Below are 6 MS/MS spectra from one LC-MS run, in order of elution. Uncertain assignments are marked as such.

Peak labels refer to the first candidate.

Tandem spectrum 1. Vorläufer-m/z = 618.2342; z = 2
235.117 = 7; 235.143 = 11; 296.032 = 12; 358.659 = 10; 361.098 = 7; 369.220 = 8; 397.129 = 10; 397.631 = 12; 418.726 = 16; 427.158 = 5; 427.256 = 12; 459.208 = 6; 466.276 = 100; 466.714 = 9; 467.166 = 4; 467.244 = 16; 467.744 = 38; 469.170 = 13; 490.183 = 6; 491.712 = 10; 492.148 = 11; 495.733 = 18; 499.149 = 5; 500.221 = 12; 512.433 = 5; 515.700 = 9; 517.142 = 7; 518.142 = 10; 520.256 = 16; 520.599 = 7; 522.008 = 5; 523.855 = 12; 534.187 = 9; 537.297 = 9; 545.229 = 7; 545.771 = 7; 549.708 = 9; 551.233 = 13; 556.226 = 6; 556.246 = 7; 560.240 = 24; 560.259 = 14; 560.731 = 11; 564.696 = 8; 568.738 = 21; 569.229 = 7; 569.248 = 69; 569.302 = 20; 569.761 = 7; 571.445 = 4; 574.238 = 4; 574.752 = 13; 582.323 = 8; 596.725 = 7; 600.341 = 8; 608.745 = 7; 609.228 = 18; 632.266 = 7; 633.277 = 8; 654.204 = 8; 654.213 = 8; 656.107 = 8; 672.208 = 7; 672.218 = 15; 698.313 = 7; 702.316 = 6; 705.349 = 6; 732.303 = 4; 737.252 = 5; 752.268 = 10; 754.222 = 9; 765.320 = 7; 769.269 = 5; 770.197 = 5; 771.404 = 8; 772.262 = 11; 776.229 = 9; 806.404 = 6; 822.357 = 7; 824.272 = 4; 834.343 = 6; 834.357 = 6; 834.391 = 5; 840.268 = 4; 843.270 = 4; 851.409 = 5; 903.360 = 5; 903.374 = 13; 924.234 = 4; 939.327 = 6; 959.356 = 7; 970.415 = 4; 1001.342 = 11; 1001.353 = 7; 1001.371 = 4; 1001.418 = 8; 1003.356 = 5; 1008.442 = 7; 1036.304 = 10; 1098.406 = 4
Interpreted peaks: y3+ = 369.22, y4+ = 466.28, y5+ = 633.28, y8+ = 834.36, y9+ = 1001.35, y10+ = 1098.41, y10++ = 549.71, b2+ = 235.12, b7+ = 770.20, y9-H3PO4+ = 903.37, b7-H3PO4+ = 672.22, b8-H3PO4+ = 769.27, parent-H3PO4++ = 569.25, parent-H2O++ = 609.23
Peptide: HPS(+79.97)GGSS(+79.97)PPPR
Posterior probability: 0.85
Competing matches: HPSGGS(+79.97)S(+79.97)PPPR (confidence 0.10)
The peaks do not settle the modification site.
Cleavages seen: 6 of 10
Protein: Pleckstrin homology domain-containing family A member 7 (PLEKHA7, Q6IQ23)

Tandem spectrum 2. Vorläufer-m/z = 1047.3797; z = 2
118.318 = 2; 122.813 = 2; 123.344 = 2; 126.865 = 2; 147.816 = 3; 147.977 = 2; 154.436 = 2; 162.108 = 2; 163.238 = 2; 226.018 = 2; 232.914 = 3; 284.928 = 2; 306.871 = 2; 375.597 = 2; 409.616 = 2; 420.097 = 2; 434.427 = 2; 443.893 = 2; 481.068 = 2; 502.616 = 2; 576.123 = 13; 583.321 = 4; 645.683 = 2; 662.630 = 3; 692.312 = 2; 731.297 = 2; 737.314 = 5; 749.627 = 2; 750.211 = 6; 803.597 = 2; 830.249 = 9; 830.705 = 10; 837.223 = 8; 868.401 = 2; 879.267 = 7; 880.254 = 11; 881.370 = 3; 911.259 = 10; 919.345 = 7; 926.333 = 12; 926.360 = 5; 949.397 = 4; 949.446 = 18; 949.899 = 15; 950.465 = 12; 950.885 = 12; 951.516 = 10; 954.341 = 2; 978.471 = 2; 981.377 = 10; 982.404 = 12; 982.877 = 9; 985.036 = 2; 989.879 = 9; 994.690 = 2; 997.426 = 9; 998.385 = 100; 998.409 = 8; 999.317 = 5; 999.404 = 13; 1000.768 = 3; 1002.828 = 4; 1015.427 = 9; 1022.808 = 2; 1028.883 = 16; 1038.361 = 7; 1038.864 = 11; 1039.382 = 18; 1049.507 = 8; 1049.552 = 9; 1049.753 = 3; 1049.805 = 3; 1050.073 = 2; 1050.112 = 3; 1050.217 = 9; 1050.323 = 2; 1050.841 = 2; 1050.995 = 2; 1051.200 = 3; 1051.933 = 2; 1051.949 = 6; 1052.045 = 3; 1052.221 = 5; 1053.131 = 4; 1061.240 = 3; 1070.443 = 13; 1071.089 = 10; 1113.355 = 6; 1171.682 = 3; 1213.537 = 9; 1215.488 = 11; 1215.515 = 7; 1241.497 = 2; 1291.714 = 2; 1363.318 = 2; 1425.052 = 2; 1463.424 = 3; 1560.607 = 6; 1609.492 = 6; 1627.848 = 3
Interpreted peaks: y6+ = 737.31, y8+ = 981.38, y10+ = 1215.49, y13+ = 1560.61, b6+ = 750.21, b7+ = 879.27, b9+ = 1113.36, parent-H3PO4++ = 998.39, parent-H2O++ = 1038.36, parent-NH3++ = 1038.86
Peptide: KS(+79.97)S(+79.97)ADTEFSDEC(+57.02)TTAER
Posterior probability: 0.75
Competing matches: KS(+79.97)SADT(+79.97)EFSDEC(+57.02)TTAER (confidence 0.05); KSS(+79.97)ADT(+79.97)EFSDEC(+57.02)TTAER (confidence 0.05)
The peaks do not settle the modification site.
Protein: 3'-5' RNA helicase YTHDC2 (YTHDC2, Q9H6S0)

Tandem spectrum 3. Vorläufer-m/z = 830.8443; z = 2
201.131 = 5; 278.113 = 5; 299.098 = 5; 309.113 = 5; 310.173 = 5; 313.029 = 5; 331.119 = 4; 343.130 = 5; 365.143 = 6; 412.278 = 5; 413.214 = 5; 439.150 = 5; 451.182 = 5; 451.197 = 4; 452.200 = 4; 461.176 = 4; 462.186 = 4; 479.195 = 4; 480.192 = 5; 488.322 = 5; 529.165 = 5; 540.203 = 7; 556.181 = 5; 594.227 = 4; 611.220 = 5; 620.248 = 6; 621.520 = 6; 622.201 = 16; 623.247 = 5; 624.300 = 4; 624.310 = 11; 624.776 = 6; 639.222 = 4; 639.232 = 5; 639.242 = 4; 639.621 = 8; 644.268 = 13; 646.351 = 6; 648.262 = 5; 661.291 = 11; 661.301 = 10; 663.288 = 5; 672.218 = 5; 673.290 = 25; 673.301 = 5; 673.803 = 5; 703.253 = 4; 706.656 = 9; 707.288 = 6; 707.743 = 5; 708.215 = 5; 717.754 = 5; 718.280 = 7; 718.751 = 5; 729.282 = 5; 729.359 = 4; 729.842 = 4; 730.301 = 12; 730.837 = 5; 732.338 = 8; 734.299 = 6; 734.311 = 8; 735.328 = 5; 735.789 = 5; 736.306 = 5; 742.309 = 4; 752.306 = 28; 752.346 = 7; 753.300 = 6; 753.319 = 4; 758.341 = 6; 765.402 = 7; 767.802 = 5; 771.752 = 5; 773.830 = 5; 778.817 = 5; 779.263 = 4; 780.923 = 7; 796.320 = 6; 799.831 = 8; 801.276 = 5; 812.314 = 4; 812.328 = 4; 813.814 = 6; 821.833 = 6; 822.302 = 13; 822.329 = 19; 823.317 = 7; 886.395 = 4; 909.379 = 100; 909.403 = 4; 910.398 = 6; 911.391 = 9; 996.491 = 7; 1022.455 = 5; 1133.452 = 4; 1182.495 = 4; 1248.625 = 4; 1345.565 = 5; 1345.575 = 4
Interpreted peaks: y3+ = 461.18, y6+ = 812.33, y7+ = 909.38, y8+ = 1022.46, y9+ = 1182.50, y10+ = 1345.57, y10++ = 673.29, y11++ = 730.30, y12++ = 773.83, b4+ = 479.20, b5+ = 639.22, b6+ = 752.31, y5-H2O+ = 707.29, b3-NH3+ = 299.10, b5-NH3+ = 622.20, b6-H2O+ = 734.30, a4+ = 451.20, parent-H2O++ = 821.83, parent-NH3++ = 822.33
Peptide: NSNYC(+57.02)LPSYTAY(+79.97)K
Posterior probability: 0.60
Competing matches: NSNYC(+57.02)LPSY(+79.97)TAYK (confidence 0.40)
The peaks do not settle the modification site.
Protein: Ubiquitin carboxyl-terminal hydrolase 15 (USP15, Q9Y4E8)

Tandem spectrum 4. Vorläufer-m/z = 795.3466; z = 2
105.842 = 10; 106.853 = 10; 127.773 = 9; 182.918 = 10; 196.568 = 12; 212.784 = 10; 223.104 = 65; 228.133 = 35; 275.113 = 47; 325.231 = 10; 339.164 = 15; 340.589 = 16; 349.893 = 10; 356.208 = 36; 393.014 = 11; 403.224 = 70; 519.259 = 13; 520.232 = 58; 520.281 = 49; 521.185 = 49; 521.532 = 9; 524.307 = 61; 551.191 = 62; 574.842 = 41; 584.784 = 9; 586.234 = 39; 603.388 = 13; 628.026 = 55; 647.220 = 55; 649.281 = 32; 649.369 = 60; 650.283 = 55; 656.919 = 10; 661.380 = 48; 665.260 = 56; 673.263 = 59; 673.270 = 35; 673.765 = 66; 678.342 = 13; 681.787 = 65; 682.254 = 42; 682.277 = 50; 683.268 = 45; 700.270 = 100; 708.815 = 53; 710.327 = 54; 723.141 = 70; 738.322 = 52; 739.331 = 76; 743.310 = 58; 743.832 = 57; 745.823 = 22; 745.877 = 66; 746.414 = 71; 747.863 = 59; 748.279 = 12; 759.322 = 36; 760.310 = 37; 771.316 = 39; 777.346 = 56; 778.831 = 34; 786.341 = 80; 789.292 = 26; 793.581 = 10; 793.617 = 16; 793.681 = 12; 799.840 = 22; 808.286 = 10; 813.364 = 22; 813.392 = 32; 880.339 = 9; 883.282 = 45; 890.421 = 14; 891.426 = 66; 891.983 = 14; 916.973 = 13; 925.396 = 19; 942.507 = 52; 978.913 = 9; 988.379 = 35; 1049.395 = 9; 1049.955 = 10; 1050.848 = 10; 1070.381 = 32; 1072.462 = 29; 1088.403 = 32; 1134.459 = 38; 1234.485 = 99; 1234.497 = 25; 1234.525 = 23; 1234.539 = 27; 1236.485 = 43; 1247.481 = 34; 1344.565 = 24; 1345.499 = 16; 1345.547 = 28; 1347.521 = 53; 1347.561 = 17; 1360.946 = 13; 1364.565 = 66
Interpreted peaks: y4+ = 520.23, y5+ = 649.28, y6+ = 777.35, y7+ = 890.42, y9+ = 1234.50, y10++ = 681.79, y11++ = 738.32, b2+ = 228.13, b5+ = 700.27, b6+ = 813.36, y6-H2O+ = 759.32, y6-NH3+ = 760.31, y10-H2O+ = 1344.57, y10-NH3+ = 1345.55, y10-NH3++ = 673.27, b3-NH3+ = 339.16, b5-H2O+ = 682.25, parent-H2O++ = 786.34
Peptide: NLQTY(+79.97)LQEEDTR
Posterior probability: 0.99
Cleavages seen: 7 of 11
Protein: Nipped-B-like protein (NIPBL, Q6KC79)

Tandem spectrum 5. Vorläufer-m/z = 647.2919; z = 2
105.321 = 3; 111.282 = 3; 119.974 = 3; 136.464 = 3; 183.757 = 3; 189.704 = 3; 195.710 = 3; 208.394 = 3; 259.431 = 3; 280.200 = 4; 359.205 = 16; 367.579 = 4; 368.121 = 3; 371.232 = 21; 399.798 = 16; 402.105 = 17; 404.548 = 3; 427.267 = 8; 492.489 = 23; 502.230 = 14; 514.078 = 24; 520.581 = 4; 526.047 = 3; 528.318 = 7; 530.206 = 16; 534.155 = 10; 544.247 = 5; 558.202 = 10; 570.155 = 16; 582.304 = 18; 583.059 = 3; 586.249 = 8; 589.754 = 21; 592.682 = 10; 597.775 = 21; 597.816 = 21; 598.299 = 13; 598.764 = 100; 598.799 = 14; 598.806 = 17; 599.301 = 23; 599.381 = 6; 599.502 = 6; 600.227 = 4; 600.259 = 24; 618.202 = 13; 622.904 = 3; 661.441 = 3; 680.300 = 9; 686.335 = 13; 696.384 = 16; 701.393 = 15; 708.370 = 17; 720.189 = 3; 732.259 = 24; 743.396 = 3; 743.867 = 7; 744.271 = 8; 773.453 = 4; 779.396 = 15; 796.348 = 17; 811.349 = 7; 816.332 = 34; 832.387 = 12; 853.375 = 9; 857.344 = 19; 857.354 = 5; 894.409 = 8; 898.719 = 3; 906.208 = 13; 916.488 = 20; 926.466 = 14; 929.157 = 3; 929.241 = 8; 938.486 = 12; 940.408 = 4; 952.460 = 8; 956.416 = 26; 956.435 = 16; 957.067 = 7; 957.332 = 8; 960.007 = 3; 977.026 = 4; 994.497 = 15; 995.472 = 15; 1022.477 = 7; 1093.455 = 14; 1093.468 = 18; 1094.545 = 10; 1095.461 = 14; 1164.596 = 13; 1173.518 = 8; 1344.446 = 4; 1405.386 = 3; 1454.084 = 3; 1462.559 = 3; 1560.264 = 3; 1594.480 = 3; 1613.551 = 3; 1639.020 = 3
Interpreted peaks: y7+ = 779.40, y8+ = 926.47, y9+ = 1093.46, b3+ = 368.12, y9-H3PO4+ = 995.47, parent-H3PO4++ = 598.30, parent-H3PO4++ iso1 = 598.80, parent-H3PO4++ iso1 = 598.81
Peptide: SIS(+79.97)FTSESISR
Posterior probability: 0.85
Cleavages seen: 3 of 10
Protein: Protein Aster-C (GRAMD1C, Q8IYS0)

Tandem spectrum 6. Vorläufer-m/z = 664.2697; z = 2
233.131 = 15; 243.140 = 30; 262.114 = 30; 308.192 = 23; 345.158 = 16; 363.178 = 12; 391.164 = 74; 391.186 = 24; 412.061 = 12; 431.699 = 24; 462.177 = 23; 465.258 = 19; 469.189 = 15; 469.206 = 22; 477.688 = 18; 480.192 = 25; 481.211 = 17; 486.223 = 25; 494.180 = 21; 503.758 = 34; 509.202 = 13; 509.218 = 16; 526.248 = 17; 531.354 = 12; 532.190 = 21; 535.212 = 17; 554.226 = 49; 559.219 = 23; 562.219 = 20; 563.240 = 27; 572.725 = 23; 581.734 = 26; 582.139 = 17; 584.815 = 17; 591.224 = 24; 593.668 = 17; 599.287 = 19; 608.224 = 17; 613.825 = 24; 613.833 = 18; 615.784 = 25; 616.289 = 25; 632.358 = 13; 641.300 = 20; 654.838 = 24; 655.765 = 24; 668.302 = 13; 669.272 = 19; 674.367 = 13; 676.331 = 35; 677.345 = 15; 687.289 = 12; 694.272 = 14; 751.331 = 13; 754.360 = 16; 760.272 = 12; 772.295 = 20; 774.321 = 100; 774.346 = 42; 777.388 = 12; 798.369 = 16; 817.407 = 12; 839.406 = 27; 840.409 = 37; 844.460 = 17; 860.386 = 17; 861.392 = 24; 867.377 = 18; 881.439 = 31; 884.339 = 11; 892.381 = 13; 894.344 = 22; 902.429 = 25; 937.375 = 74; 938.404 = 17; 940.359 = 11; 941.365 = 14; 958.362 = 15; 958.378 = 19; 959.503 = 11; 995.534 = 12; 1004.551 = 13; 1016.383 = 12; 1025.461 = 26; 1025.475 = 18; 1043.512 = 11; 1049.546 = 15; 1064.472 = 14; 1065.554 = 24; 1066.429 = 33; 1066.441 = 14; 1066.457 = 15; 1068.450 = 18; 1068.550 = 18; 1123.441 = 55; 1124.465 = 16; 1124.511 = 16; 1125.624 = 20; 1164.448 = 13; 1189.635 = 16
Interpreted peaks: y5+ = 687.29, y6+ = 774.32, y7+ = 937.38, y7++ = 469.19, y8+ = 1066.43, y9+ = 1123.44, y9++ = 562.22, b3+ = 262.11, b4+ = 391.16, b5+ = 554.23, b10++ = 581.73, y5-H2O+ = 669.27, y6-H3PO4+ = 676.33, y7-H3PO4+ = 839.41, y9-H3PO4+ = 1025.48, b10-H3PO4+ = 1064.47, b10-H2O++ = 572.73, parent-NH3++ = 655.77
Peptide: GFGEYSRS(+79.97)PTF
Posterior probability: 0.90
Competing matches: GFGEYSRSPT(+79.97)F (confidence 0.05)
The peaks do not settle the modification site.
Cleavages seen: 6 of 10
Protein: BRCA1-A complex subunit Abraxas 1 (ABRAXAS1, Q6UWZ7)

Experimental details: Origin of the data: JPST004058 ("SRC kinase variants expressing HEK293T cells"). The sample was obtained from Homo sapiens. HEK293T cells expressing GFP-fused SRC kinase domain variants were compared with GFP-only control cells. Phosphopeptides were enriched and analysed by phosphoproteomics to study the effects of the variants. Experimental condition: strain: HEK293T; material: cell lysate; extract: TiO2 phosphopeptide enrichment. The digestion used trypsin.